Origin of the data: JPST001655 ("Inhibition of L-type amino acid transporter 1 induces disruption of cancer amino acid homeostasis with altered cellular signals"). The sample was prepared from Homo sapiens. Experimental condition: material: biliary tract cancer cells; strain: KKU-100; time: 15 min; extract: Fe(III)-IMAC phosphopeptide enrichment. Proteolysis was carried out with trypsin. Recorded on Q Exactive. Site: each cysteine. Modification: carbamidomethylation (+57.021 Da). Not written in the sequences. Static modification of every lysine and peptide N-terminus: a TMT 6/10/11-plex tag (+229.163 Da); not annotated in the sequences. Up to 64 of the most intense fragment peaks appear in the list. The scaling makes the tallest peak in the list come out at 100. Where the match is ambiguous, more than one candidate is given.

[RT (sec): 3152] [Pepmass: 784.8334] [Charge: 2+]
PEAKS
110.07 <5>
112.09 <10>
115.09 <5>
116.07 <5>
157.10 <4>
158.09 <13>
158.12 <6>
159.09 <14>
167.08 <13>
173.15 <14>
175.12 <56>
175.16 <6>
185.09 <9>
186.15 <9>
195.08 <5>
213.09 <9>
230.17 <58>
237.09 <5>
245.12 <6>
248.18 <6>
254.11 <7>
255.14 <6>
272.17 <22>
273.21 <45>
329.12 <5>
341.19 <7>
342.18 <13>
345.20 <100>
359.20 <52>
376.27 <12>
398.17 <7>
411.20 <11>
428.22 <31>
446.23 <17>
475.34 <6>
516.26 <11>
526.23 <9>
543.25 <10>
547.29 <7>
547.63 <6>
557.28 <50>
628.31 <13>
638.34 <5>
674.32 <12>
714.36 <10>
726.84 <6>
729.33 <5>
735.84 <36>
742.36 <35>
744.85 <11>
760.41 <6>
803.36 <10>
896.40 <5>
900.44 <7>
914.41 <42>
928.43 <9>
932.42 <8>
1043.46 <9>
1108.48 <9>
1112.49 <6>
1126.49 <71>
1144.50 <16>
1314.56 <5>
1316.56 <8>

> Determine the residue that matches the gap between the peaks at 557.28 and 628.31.
They sit 71.03 apart, and that matches alanine (A) (residue mass 71.04).

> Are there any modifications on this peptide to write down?
Modified: yes (phosphorylation on S8).

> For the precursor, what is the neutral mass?
1567.652 Da = 2 × (m/z − 1.00728).

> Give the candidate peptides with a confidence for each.
DPDANWDS[Phospho]PSR (confident, 99%)

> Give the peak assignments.
Imm-R-NH3 at 112.09; int. PS-CO at 157.10; y1-NH3+ at 158.09; Imm-W at 159.09; int. PS-H2O at 167.08; y1+ at 175.12; int. PS at 185.09; int. PD at 213.09; whole tag at 230.17; y2-NH3+ at 245.12; y3-H2O+ at 341.19; y3-NH3+ at 342.18; b1+ at 345.20; y3+ at 359.20; int. PDAN at 398.17; y4-H3PO4+ at 428.22; y5-H3PO4+ at 543.25; b3+ at 557.28; b4+ at 628.31; a5+ at 714.36; y6-H3PO4+ at 729.33; precursor-H3PO4++ at 735.84; b5+ at 742.36; a6+ at 900.44; y8-H3PO4+ at 914.41; b6+ at 928.43; b7+ at 1043.46; b8-H3PO4+ at 1112.49; y10-H3PO4+ at 1126.49

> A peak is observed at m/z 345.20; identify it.
Ion b1+ is the peak at m/z 345.20: the first residue (D), charge 1+.

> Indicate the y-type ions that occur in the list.
y1 and y3.